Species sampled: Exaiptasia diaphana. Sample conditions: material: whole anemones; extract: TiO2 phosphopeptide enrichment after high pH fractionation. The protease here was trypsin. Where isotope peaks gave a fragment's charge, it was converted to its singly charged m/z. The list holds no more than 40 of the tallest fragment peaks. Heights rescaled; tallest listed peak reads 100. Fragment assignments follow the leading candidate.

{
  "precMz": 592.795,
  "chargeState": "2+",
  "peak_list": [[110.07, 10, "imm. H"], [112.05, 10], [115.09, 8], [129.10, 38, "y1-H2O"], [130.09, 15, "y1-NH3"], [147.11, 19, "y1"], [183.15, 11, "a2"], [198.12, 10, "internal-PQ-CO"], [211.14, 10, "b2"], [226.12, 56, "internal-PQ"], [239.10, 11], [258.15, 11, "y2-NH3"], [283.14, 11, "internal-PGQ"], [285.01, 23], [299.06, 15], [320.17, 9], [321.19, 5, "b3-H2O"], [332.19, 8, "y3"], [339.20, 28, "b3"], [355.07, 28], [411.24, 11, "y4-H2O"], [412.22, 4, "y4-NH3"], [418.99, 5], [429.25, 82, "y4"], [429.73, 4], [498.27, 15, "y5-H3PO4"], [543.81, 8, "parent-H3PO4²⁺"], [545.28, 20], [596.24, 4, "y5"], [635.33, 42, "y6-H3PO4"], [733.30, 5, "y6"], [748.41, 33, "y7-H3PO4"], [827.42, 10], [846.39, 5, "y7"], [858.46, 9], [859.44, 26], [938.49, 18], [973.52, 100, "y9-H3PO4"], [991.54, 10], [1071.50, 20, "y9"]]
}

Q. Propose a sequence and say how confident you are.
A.
1. IPQLHS[Phospho]PGQK: firm

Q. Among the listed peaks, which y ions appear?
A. y1, y3, y4, y5, y6, y7 and y9.

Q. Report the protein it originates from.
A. Uncharacterized protein (A0A913XDP5), residues 835 to 844 (shared; other genes: 1).